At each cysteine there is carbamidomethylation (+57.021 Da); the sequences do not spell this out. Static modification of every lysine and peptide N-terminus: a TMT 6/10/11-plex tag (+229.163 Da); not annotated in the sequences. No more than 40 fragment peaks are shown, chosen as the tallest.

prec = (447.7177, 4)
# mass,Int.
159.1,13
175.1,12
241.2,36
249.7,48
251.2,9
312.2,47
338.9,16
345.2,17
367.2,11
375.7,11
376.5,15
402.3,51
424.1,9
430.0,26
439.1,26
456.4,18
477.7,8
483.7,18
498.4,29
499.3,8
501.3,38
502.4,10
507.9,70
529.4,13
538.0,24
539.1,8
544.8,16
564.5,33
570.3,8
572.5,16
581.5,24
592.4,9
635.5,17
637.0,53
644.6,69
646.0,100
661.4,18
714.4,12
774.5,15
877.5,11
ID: N(+0.98)GVCLHYSEWHR, near certain
Theoretical neutral mass: 1786.8412 Da
Precursor mass error: +0.3 ppm
Cleavages seen: 11 of 11
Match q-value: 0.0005
Source protein: Trafficking protein particle complex subunit 1 (TRAPPC1, Q9Y5R8)
Protein positions: 12-23
Protein's organism: Homo sapiens
Order taken from the database: none
Annotated peaks: 175.1 = y1, 312.2 = y2, 498.4 = y3, 249.7 = y3²⁺, 714.4 = y5, 877.5 = y6, 439.1 = y6²⁺, 507.9 = y7²⁺, 338.9 = y7³⁺, 564.5 = y8²⁺, 644.6 = y9²⁺, 345.2 = b1, 402.3 = b2, 501.3 = b3, 251.2 = b3²⁺, 661.4 = b4, 774.5 = b5, 456.4 = b6²⁺, 538.0 = b7²⁺, 581.5 = b8²⁺, 646.0 = b9²⁺, 572.5 = b8-H2O²⁺, 637.0 = b9-H2O²⁺, 159.1 = imm W, 499.3 = y3 iso1, 502.4 = b3 iso1

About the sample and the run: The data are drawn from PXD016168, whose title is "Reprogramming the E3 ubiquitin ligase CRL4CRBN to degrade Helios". The biological source of the sample is Homo sapiens. Recorded for this sample: run type: fraction series; strain: Jurkat; material: cells; health: T-cell acute lymphoblastic leukemia cell line; time: 4 hours; tmt channels: vehicle (DMSO) x3, ALV1 1 µM, ALV2 1 µM; fraction: 23. Digested with trypsin. MS2 spectra: CID, acquired on Orbitrap Fusion Lumos. Fragment tolerance: 0.5 m/z.